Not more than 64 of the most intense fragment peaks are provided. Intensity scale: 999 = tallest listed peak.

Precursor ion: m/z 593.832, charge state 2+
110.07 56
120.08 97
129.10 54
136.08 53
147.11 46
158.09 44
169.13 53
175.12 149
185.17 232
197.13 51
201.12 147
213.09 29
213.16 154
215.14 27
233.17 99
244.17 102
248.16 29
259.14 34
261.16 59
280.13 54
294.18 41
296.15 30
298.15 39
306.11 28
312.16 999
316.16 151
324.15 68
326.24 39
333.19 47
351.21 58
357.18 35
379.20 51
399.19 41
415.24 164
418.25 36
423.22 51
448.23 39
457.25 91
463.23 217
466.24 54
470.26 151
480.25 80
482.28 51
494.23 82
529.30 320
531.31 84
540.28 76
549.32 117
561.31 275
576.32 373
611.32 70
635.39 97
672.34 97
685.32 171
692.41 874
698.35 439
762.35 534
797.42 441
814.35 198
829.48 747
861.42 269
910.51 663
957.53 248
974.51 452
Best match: LVLVSAM(+15.99)YFK (prob. 99%)
Mods: oxidation on M7 | Theoretical neutral mass: 1185.6468 Da | Explained intensity: 35% | Backbone bonds with an ion: 6 of 9 | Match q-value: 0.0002 | From protein: Serine protease inhibitor, putative (BN1205_005670, B6KGP8) | Protein positions: 181-190 | Measured neutral mass: 1185.649 Da
Peak labels:
120.08	imm F
129.10	y1-H2O
136.08	imm Y
147.11	y1
185.17	a2
213.16	b2
294.18	y2
326.24	b3
457.25	y3
540.28	y4-CH4SO
611.32	y5-CH4SO
698.35	y6-CH4SO
762.35	y6
797.42	y7-CH4SO
861.42	y7
910.51	y8-CH4SO
974.51	y8

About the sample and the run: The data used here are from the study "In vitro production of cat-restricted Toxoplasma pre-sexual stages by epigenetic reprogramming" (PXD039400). Species in the dataset: Homo sapiens and Toxoplasma gondii RH. Experimental condition: strain: RH AP2XII-1 mAID / AP2XI-2 mAID; material: infected human foreskin fibroblast cells; genotype: AP2XII-1 and AP2XI-2 conditional double knockdown (auxin-inducible degron); treatment: indole-3-acetic acid (AP2 depletion); time: 48 h; medium: DMEM with 10% fetal bovine serum. Proteins were subjected to digestion with trypsin. The instrument in this experiment was Q Exactive HF.